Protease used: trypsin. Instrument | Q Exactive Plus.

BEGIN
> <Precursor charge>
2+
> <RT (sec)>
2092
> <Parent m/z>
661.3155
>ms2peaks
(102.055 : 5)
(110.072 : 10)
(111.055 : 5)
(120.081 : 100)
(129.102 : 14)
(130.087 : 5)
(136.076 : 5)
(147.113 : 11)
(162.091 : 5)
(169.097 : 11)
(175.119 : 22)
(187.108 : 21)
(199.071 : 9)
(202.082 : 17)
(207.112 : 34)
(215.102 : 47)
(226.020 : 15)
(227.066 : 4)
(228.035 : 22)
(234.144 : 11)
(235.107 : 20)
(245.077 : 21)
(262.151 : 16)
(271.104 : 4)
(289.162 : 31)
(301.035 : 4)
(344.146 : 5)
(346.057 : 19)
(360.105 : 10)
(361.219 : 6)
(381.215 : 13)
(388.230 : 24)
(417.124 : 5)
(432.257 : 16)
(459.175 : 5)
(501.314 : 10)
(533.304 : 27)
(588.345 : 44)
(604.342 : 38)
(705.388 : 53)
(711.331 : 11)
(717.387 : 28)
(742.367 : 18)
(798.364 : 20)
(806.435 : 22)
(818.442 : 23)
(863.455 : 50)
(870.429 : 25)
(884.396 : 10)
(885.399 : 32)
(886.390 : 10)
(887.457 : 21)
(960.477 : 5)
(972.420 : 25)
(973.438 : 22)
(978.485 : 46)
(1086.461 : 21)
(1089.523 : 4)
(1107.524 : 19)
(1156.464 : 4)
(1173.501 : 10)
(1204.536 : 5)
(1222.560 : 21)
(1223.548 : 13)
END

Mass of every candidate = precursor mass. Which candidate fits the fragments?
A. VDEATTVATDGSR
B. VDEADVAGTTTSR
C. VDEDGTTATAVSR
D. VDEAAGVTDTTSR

The answer is C, VDEDGTTATAVSR. Tally of matched b and y ions: 7 for A, 7 for B, 15 for C and 7 for D.

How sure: 99%
Annotation:
ion	m/z
y7+	705.388
y9+	863.455
b2+	215.102
y10+	978.485
y6+	604.342
y5+	533.304
y1+	175.119
y8+	806.435
y12+	1222.560
a2+	187.108
y11+	1107.524
y2+	262.151
y4+	432.257
int(DED)	360.105
y3+	361.219
E immonium	102.055
y10-H2O+	960.477
b3+	344.146
y12-H2O+	1204.536
int(DEDG)	417.124
b4+	459.175
y11-H2O+	1089.523